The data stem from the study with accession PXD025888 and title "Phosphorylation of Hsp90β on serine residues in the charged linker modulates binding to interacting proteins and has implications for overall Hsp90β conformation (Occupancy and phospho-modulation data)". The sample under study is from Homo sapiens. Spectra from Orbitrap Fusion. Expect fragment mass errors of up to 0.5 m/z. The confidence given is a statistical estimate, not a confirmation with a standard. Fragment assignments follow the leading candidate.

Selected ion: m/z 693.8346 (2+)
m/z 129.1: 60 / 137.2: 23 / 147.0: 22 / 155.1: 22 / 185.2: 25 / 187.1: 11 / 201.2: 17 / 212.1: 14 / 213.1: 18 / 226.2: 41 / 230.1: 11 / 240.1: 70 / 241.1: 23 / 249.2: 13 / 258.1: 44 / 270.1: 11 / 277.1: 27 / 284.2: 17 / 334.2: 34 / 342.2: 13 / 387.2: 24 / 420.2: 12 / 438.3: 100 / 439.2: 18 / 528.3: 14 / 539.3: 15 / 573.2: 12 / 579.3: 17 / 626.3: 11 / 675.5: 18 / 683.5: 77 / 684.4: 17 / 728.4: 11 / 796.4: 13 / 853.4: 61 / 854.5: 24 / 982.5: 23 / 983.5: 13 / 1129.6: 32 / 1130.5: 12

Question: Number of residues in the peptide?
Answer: Number of residues: 13.

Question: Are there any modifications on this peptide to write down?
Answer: Yes, specifically a heavy SILAC label on K13.

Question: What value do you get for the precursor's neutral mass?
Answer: Applying (m/z − 1.00728) × 2 yields 1385.655 Da.

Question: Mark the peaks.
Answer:
155.1: y1 +K[Label:13C(6)15N(2)]
226.2: y2 +A
438.3: y4 +PD
539.3: y5 +T
626.3: y6 +S
683.5: y7 +G
342.2: y7++
796.4: y8 +L
853.4: y9 +G
982.5: y10 +E
1129.6: y11 +F
258.1: b2 +EQ
137.2: y1-H2O
420.2: y4-H2O
240.1: b2-H2O
387.2: b3-H2O
573.2: b5-H2O
230.1: a2
439.2: y4 M+1
684.4: y7 M+1
854.5: y9 M+1
983.5: y10 M+1
1130.5: y11 M+1

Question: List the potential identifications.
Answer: EQFEGLGSTPDAK[Label:13C(6)15N(2)] (near certain, 99%)

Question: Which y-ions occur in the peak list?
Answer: y1, y2, y4, y5, y6, y7, y8, y9, y10 and y11.

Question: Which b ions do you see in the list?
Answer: b2.

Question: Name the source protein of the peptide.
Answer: E3 ubiquitin-protein ligase RNF169 (RNF169, Q8NCN4), residues 546 to 558.

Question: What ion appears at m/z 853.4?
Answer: Identity of m/z 853.4: y9 - the last 9 residues (GLGSTPDAK), charge 1+.